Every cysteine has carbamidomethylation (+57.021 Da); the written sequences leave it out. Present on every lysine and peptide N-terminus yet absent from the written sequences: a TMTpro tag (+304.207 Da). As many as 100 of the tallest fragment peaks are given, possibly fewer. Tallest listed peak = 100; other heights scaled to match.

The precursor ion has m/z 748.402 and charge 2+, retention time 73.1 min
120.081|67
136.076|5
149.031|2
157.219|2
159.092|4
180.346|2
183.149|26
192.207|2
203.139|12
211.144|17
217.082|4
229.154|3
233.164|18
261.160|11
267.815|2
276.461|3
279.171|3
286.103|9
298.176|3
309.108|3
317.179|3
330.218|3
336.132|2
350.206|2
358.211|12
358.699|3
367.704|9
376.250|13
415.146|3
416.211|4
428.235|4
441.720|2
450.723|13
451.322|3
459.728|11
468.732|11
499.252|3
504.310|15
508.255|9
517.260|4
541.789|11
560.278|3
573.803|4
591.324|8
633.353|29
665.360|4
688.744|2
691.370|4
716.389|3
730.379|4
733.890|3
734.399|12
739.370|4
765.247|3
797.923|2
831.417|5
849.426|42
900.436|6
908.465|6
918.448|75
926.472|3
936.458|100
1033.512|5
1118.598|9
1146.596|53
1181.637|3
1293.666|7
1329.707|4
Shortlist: {"AQETDSPLFLA": "99%"}
Mods: only the fixed ones | Backbone bonds with an ion: 9 of 10 | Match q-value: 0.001 | Termini: one end was not made by the enzyme
Marked peaks: 120.081 (F immonium), 183.149 (int. PL-CO), 203.139 (y2), 211.144 (int. PL), 217.082 (int. TD), 233.164 (int. LF-CO), 261.160 (int. LF), 298.176 (int. SPL), 350.206 (y3), 358.211 (int. PLF), 376.250 (b1), 504.310 (b2), 633.353 (b3), 716.389 (b4-H2O), 734.399 (b4), 831.417 (b5-H2O), 849.426 (b5), 908.465 (a6), 918.448 (b6-H2O), 936.458 (b6), 1033.512 (b7), 1118.598 (a8), 1146.596 (b8), 1293.666 (b9)

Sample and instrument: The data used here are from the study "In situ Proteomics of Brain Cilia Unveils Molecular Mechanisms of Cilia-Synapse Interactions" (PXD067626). The biological material was derived from Mus musculus. Recorded for this sample: extract: streptavidin-enriched biotinylated proteins; fraction: fraction 3. Enzyme used for proteolysis: trypsin. Fragmentation was carried out by HCD.